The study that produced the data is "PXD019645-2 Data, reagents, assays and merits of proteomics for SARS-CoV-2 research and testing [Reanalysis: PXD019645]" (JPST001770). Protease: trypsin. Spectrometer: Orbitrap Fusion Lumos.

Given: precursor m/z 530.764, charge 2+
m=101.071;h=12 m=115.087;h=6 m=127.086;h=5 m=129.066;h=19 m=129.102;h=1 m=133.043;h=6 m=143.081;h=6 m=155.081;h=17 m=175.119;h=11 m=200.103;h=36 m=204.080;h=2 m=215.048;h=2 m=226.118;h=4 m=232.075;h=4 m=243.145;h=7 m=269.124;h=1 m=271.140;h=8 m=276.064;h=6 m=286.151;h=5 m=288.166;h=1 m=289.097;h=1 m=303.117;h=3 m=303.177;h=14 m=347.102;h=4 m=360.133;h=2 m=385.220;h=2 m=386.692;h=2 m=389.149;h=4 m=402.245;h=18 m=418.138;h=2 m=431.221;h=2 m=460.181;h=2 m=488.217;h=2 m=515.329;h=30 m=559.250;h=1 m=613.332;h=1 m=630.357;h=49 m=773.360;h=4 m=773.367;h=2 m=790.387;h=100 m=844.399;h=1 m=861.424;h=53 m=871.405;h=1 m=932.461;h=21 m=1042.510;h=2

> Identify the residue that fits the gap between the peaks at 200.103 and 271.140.
For a gap of 71.037, the match is alanine (A), with residue mass 71.037.

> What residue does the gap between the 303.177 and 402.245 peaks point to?
The gap comes to 99.068. The residue that fits is valine (V), residue mass 99.068.

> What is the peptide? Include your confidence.
GAAAC(cam)DLVQR, high

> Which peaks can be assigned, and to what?
- y6, 790.387
- y7, 861.424
- y5, 630.357
- b3, 200.103
- y4, 515.329
- y8, 932.461
- b2, 129.066
- y3, 402.245
- y2, 303.177
- a2, 101.071
- y1, 175.119
- b4, 271.140
- a4, 243.145
- int AA-CO, 115.087
- Imm-C(cam), 133.043
- int C(cam)D, 276.064
- int AA, 143.081
- y2-NH3, 286.151
- int C(cam)DL, 389.149
- y6-NH3, 773.360
- int AC(cam)D, 347.102
- int AC(cam), 232.075
- int AAC(cam)D, 418.138
- y6-H2O++, 386.692
- int AC(cam)-CO, 204.080
- y3-NH3, 385.220
- int C(cam)DLV, 488.217
- y5-NH3, 613.332
- y7-NH3, 844.399